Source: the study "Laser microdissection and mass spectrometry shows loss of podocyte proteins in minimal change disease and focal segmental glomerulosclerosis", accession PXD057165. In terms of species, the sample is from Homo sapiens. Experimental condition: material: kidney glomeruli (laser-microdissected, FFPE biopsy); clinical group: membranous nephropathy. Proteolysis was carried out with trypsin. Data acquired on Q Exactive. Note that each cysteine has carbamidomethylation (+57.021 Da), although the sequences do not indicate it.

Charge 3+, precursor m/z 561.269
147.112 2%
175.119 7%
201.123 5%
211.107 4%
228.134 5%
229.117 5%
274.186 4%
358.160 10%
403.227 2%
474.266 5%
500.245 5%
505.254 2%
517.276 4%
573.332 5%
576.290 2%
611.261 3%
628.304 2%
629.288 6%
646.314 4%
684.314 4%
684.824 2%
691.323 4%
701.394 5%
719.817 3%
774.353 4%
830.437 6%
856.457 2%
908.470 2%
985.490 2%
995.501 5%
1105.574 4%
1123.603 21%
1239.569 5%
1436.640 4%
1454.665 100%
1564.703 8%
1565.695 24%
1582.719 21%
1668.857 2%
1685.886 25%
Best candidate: VQSQLQAMQENVER plus a sodium ion in place of a proton (+21.982 Da), site not determined
Confidence: highly likely, 90%
Protein match: Laminin subunit alpha-5 (LAMA5, O15230)
Taxon: Homo sapiens
Fragment matches: 175.12: y1, 403.23: y3, 517.28: y4, 1239.57: y10, 684.31: y11++, 1454.67: y12, 1582.72: y13, 228.13: b2, 500.25: y4-NH3, 1436.64: y12-H2O, 1564.70: y13-H2O, 1565.70: y13-NH3, 211.11: b2-NH3, 201.12: int(VE-CO), 229.12: int(VE)